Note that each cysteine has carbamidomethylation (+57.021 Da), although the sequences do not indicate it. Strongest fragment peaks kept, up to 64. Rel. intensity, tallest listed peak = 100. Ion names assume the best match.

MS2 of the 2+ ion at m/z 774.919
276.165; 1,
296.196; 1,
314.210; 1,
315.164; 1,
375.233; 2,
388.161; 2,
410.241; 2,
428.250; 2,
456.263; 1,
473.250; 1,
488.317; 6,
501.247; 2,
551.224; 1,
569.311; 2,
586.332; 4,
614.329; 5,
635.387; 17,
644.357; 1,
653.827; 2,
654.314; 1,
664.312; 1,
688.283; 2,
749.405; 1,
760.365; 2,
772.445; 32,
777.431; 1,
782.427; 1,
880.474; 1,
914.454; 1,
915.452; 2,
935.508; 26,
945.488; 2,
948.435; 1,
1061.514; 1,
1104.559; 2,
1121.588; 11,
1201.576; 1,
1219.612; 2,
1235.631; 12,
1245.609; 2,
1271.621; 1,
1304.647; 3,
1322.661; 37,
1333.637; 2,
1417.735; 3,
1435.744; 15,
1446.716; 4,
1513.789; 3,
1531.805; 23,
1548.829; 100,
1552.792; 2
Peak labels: 276.165 [y2], 375.233 [y3], 488.317 [y4], 635.387 [y5], 772.445 [y6], 935.508 [y7], 1121.588 [y8], 1235.631 [y9], 1322.661 [y10], 1435.744 [y11], 314.210 [b3], 428.250 [b4], 614.329 [b5], 914.454 [b7], 1061.514 [b8], 1104.559 [y8-NH3], 1304.647 [y10-H2O], 1417.735 [y11-H2O], 296.196 [b3-H2O], 410.241 [b4-H2O], 760.365 [b6-NH3], 586.332 [a5], 1548.829 [precursor], 315.164 [internal LSN], 388.161 [internal SNW], 501.247 [internal LSNW], 551.224 [internal SNWY]
Candidate: LLSNWYHFLVTR (prob. 0.99)
Monoisotopic mass: 1547.8249 Da | Bond coverage: 10 of 11 | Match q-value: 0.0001 | Peptide ends: one end was not made by the enzyme | Residues the ladder does not order: T11-R12

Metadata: Derived from Mus musculus. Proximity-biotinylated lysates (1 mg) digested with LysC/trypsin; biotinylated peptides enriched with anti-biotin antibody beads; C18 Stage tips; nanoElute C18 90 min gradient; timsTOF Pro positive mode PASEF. Sample conditions: treatment: proximity-dependent biotinylation of Lima1 interactors; extract: anti-biotin antibody enrichment of biotinylated peptides. Proteins were proteolysed with trypsin. Source instrument: timsTOF Pro. Fragment peaks have been charge-reduced to 1+ wherever their charge could be determined.